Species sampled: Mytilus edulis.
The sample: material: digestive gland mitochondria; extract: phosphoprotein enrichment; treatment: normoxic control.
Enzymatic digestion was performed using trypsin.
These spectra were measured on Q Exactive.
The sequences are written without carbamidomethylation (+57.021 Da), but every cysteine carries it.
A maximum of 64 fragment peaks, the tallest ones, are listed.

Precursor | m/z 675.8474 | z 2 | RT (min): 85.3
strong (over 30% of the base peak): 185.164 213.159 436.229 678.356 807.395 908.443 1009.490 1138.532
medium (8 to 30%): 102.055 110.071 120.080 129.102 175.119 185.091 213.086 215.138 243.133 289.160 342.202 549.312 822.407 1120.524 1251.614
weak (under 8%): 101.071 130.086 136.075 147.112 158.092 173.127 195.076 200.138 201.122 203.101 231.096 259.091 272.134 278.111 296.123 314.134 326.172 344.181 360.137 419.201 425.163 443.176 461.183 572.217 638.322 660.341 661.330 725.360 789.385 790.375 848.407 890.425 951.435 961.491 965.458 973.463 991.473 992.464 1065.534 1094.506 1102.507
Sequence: VLETTEEIFNR, 99%
PTMs: none
Calculated monoisotopic mass: 1349.6827 Da
Mass error: -1.8 ppm
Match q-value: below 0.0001
Protein's organism: Mytilus edulis
Explained peaks: 102.055 (imm. E), 120.080 (imm. F), 158.092 (y1-NH3+), 175.119 (y1+), 185.091 (internal TT-H2O), 185.164 (a2+), 203.101 (internal TT), 213.086 (internal ET-H2O), 213.159 (b2+), 215.138 (internal LE-CO), 231.096 (internal ET), 243.133 (internal LE), 259.091 (internal EE), 272.134 (y2-NH3+), 289.160 (y2+), 326.172 (internal LET-H2O), 342.202 (b3+), 344.181 (internal LET), 360.137 (internal TEE), 419.201 (y3-NH3+), 436.229 (y3+), 461.183 (internal ETTE), 549.312 (y4+), 660.341 (y5-H2O+), 661.330 (y5-NH3+), 678.356 (y5+), 789.385 (y6-H2O+), 790.375 (y6-NH3+), 807.395 (y6+), 890.425 (y7-H2O+), 908.443 (y7+), 991.473 (y8-H2O+), 992.464 (y8-NH3+), 1009.490 (y8+), 1120.524 (y9-H2O+), 1138.532 (y9+), 1251.614 (y10+)